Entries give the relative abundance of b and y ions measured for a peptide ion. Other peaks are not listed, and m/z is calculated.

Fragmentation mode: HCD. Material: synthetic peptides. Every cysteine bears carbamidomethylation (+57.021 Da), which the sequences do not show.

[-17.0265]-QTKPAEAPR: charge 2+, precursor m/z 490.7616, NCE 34
175.119(3) "y1" | 255.140(4) "b5²⁺" | 272.172(6) "y2" | 320.674(14) "y6²⁺" | 341.182(3) "b3" |
343.209(14) "y3" | 384.722(6) "y7²⁺" | 438.235(4) "b4" | 472.251(9) "y4" | 543.289(14) "y5" |
638.314(1) "b6" | 640.341(100) "y6" | 709.352(2) "b7"

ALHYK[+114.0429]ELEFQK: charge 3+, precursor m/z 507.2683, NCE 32
147.113(38) "y1" | 185.128(12) "b2" | 243.129(14) "b4²⁺" | 275.171(32) "y2" | 322.187(82) "b3" |
332.687(3) "y5²⁺" | 364.198(6) "b5²⁺" | 397.208(2) "y6²⁺" | 422.240(75) "y3" | 428.719(9) "b6²⁺" |
485.251(32) "b4" | 549.783(5) "b8²⁺" | 551.282(100) "y4" | 599.809(8) "y8²⁺" | 664.366(67) "y5" |
668.338(37) "y9²⁺" | 724.880(7) "y10²⁺" | 727.389(7) "b5" | 793.409(38) "y6" | 856.431(14) "b6" |
969.515(4) "b7" | 1035.547(6) "y7" | 1098.558(6) "b8" | 1198.610(5) "y8" | 1245.626(2) "b9"

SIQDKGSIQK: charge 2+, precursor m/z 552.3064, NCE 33
147.113(75) "y1" | 201.123(44) "b2" | 275.171(24) "y2" | 329.182(15) "b3" | 452.248(39) "y8²⁺" |
508.790(24) "y9²⁺" | 532.309(50) "y5" | 629.325(33) "b6" | 660.404(54) "y6" | 716.357(25) "b7" |
775.431(87) "y7" | 829.441(29) "b8" | 903.489(100) "y8" | 957.500(15) "b9"

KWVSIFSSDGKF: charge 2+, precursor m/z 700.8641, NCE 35
166.086(31) "y1" | 294.181(62) "y2" | 315.182(62) "b2" | 351.203(92) "y3" | 414.250(77) "b3" |
466.230(38) "y4" | 501.282(23) "b4" | 553.262(54) "y5" | 614.366(46) "b5" | 640.294(92) "y6" |
761.434(23) "b6" | 787.362(100) "y7" | 848.466(8) "b7" | 900.446(31) "y8" | 987.478(92) "y9" |
1050.526(23) "b9" | 1086.547(85) "y10" | 1107.547(15) "b10" | 1272.626(31) "y11"

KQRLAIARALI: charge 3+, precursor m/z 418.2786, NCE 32
132.102(11) "y1" | 207.135(2) "b3²⁺" | 245.186(2) "y2" | 263.677(1) "b4²⁺" | 299.195(4) "b5²⁺" |
355.737(2) "b6²⁺" | 469.306(4) "b8²⁺" | 472.324(3) "y4" | 498.837(10) "y9²⁺" | 504.825(2) "b9²⁺" |
543.361(26) "y5" | 561.367(4) "b10²⁺" | 562.867(100) "y10²⁺" | 597.383(3) "b5" | 656.445(10) "y6" |
727.482(4) "y7" | 840.567(3) "y8"